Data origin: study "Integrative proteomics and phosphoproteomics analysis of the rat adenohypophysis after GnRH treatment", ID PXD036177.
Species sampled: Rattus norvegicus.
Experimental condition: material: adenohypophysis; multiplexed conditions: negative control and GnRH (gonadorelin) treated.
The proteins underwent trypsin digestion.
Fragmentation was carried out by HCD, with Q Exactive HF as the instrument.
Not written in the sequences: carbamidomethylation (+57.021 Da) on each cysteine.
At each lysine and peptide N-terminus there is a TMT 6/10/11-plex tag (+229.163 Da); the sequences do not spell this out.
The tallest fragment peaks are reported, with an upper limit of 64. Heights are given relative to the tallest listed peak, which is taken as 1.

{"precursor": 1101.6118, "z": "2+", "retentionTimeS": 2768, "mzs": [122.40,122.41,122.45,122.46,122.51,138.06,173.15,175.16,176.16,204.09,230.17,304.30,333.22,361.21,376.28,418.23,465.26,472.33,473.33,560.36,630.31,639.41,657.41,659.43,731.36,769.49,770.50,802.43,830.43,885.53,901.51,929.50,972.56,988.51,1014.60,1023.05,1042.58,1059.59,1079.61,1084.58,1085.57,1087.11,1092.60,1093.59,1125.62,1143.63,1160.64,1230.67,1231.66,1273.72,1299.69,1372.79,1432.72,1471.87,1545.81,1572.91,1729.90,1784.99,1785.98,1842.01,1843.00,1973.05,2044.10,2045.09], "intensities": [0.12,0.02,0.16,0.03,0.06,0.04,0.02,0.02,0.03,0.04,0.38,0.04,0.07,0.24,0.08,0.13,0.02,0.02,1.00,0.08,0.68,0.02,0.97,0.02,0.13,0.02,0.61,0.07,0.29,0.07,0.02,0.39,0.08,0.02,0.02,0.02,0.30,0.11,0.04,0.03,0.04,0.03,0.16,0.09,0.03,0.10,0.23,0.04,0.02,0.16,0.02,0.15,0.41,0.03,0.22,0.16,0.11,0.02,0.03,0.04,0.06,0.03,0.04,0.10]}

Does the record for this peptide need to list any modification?
No, nothing to report.

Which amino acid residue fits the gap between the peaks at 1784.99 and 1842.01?
A gap of 57.02 fits glycine (G), residue mass 57.02.

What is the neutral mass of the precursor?
2201.209 Da = 2 × (m/z − 1.00728).

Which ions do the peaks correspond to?
ion	m/z
whole tag	230.17
a1	333.22
b1	361.21
y1	376.28
b2	418.23
y2	473.33
y3	560.36
b4	630.31
y4-18	639.41
y4	657.41
b5	731.36
y5	770.50
a6	802.43
b6	830.43
y6	885.53
b7	929.50
y7	972.56
b8	1042.58
y8	1059.59
prec-18^2	1092.60
b9-18	1125.62
b9	1143.63
y9	1160.64
b10	1230.67
y10	1273.72
b11-18	1299.69
y11	1372.79
b12	1432.72
y12	1471.87
b13	1545.81
y13	1572.91
b15	1729.90
y15	1784.99
y15+i	1785.98
y16	1842.01

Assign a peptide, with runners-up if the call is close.
MGPDTVVITSSDLPSPK (prob. 99%)

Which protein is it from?
Pyridoxal kinase (Pdxk, O35331), residues 178 to 194; the same sequence is also encoded elsewhere (other genes: 2).

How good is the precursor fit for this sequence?
By calculation the m/z is 1101.6082, which means an error of +3.2 ppm.

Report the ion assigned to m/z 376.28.
The signal at m/z 376.28 corresponds to y1, namely the last residue (K), charge 1+.